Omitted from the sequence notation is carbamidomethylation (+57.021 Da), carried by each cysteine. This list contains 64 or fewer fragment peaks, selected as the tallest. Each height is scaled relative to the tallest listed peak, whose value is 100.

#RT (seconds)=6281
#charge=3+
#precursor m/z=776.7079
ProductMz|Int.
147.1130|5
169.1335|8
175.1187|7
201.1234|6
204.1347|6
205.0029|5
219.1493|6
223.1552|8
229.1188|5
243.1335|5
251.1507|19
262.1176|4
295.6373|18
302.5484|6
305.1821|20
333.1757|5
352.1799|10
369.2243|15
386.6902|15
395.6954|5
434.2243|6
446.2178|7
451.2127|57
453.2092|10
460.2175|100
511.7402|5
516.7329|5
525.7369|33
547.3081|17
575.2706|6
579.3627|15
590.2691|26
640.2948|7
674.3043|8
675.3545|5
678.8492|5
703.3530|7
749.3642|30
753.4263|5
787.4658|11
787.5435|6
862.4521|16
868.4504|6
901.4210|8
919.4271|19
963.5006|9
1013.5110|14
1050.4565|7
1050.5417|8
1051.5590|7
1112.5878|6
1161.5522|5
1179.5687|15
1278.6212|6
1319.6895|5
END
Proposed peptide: HLSDHLSEMVESTLSDLEASK (confidence 99%)
Mods: none
Molecular formula: C97H158N26O38S
Calculated monoisotopic mass: 2327.0951 Da
Intensity explained: 72%
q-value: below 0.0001
Neutral mass: 2327.102 Da
Order taken from the database: H1-L2, S3-D4, E11-S12, S15-D16, A19-S20
Assigned peaks: 460.2175 b(8)++, 451.2127 b(8)-H2O++, 525.7369 b(9)++, 749.3642 y(7), 590.2691 b(5), 305.1821 y(3), 919.4271 b(8), 251.1507 b(2), 295.6373 b(5)++, 547.3081 y(5), 862.4521 y(8), 1179.5687 y(11), 386.6902 b(7)-H2O++, 453.2092 b(4), 352.1799 b(6)++, 963.5006 y(9), 901.4210 b(8)-H2O, 223.1552 a(2), 674.3043 b(12)-H2O++, 703.3530 b(6), 434.2243 y(4), 201.1234 int. LS, 575.2706 b(10)++, 516.7329 b(9)-H2O++, 675.3545 a(6), 395.6954 b(7)++, 229.1188 int. VE, 147.1130 y(1), 243.1335 int. LE

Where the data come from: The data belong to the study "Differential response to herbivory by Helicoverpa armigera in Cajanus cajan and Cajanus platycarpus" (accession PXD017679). Organism of origin: Cajanus cajan. Protease used: trypsin. Recorded on Q Exactive HF.